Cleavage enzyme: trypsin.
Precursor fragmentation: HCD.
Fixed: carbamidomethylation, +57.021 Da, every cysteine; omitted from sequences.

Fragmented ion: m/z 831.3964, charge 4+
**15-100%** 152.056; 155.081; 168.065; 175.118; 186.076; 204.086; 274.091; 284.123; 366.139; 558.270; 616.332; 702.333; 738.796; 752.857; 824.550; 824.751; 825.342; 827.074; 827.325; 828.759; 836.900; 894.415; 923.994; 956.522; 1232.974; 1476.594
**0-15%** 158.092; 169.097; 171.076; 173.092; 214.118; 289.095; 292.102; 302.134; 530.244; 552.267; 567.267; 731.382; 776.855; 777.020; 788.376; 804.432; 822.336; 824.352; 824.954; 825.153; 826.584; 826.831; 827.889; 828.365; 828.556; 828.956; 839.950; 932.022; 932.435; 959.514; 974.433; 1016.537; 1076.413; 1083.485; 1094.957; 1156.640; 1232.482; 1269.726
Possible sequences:
1) ATEVEECQQSENAPAAGSGHLTVGQQQQVLR	0.90
Modifications: only the fixed ones
Theoretical neutral mass: 3321.5644 Da
Mass error: -2.4 ppm
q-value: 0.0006
Measured neutral mass: 3321.556 Da
Order not shown by the fragments: A1-T2, V4-E5, E6-E11, P14-A15, G17-H20, T22-V23, G24-L30
Assignments:
155.081	b2-H2O
158.092	y1-NH3
173.092	b2
175.118	y1
284.123	b3-H2O
302.134	b3
530.244	b5
616.332	y18(3+)
788.376	y29(4+)
804.432	y15(2+)
839.950	y16(2+)
923.994	y18(2+)
956.522	y8
959.514	y19(2+)
1016.537	y20(2+)
1156.640	y10
1269.726	y11
1476.594	b13